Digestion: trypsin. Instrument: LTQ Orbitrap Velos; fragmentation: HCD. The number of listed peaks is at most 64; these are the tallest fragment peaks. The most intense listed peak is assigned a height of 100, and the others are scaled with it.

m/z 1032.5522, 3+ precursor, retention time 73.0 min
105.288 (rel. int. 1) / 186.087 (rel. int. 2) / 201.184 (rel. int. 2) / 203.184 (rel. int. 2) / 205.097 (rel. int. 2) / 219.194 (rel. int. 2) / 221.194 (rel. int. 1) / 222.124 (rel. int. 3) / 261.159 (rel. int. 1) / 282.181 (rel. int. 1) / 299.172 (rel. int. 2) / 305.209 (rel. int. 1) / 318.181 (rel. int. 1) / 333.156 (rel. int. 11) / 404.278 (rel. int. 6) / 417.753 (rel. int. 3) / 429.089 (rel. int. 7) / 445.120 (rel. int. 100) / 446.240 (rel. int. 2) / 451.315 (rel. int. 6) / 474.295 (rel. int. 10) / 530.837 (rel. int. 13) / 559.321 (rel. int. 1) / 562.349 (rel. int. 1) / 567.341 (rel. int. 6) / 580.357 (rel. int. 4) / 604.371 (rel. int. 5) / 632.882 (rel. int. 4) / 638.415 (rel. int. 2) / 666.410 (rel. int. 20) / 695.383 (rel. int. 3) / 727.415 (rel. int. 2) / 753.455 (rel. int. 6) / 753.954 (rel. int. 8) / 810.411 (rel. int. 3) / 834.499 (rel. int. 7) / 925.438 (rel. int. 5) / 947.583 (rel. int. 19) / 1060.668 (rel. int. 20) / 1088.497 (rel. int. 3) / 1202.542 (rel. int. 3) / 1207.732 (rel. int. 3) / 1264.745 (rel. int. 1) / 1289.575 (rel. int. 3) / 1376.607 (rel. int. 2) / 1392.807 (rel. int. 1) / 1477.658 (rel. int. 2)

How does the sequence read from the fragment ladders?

Given a precursor m/z of 1032.5522 and a charge of 3+, the neutral mass equals 3094.635 Da.

From the C-terminus, the y series, with water plus one proton (19.018) as its origin:
y1 451.315: +432.297 = K(+304.21)
y2 580.357: +129.042 = E
y3 695.383: +115.026 = D
y4 810.411: +115.028 = D
y5 925.438: +115.027 = D
y6 1088.497: +163.059 = Y
y7 1202.542: +114.045 = N
y8 1289.575: +87.033 = S
y9 1376.607: +87.032 = S
y10 1477.658: +101.051 = T
End of the y ladder to MH+: 1617.98 = a stretch of undetermined residues

b series from the N-terminal end, starting value H+ (1.007):
b1 404.278: +403.271 = V with the terminal +304.21
b2 567.341: +163.063 = Y
b3 666.410: +99.069 = V
b5 834.499: +168.089 = a gap that fits A + P (order open)
b6 947.583: +113.084 = L/I
b7 1060.668: +113.085 = L/I
b8 1207.732: +147.064 = F
b9 1264.745: +57.013 = G
b10 1392.807: +128.062 = Q

Across the two ladders, b 1392.807 to the complement of y 1477.658: 226.18 = perhaps L/I + L/I

Together the steps give (itraq8)-VYV<gap 168.089>LLFGQ<gap 226.18>TSSNYDDDEK(itraq8), with each open stretch written as its mass. Leu and Ile weigh the same, so both are written L.

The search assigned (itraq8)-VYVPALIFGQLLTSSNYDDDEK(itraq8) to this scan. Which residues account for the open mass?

168.089 = PA (calculated 168.090)
226.18 = LL (calculated 226.168)
The peptide's calculated mass is 3094.632 Da.

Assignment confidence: 99%
Ions assigned: int(PAL) at 282.181, int(GQL) at 299.172, whole tag at 305.209, int(IFG) at 318.181, int(FGQ) at 333.156, b1 at 404.278, int(IFGQ) at 446.240, y1 at 451.315, y2-H2O at 562.349, b2 at 567.341, y2 at 580.357, a3 at 638.415, b3 at 666.410, y3 at 695.383, y4 at 810.411, b5 at 834.499, y5 at 925.438, b6 at 947.583, b7 at 1060.668, y6 at 1088.497, y7 at 1202.542, b8 at 1207.732, b9 at 1264.745, y8 at 1289.575, y9 at 1376.607, b10 at 1392.807, y10 at 1477.658